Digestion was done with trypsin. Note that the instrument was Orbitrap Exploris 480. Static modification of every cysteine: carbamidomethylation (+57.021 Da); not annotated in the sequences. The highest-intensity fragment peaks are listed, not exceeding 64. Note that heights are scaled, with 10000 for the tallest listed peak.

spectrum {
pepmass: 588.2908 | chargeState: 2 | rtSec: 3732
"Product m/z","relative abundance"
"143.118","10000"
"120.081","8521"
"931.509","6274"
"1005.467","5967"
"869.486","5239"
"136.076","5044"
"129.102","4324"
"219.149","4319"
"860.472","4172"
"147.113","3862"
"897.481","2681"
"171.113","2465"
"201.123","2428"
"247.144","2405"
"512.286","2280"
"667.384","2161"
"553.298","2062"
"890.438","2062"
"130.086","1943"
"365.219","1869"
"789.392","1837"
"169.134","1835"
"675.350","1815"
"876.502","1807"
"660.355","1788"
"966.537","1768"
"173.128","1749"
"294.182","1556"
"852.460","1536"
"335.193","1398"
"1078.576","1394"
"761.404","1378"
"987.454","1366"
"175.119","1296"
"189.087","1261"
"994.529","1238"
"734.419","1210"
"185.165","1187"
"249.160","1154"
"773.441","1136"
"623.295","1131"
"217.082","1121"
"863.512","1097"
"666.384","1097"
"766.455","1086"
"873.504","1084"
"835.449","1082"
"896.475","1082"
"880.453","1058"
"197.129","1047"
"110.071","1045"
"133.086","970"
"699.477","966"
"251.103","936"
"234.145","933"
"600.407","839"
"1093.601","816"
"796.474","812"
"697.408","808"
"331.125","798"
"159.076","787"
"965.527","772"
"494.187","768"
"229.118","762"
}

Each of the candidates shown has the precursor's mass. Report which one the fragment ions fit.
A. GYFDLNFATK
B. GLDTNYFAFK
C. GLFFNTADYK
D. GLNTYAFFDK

Answer B: GLDTNYFAFK. Series b and y, matched ions: 1 for A, 9 for B, 3 for C and 3 for D.

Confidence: very high
Ion assignments: 147.113 -> y1 +K, 294.182 -> y2 +F, 365.219 -> y3 +A, 512.286 -> y4 +F, 675.350 -> y5 +Y, 789.392 -> y6 +N, 890.438 -> y7 +T, 1005.467 -> y8 +D, 171.113 -> b2 +GL, 129.102 -> y1-H2O, 130.086 -> y1-NH3, 987.454 -> y8-H2O, 143.118 -> a2, 331.125 -> DTN internal, 494.187 -> DTNY internal, 120.081 -> imm(F), 136.076 -> imm(Y)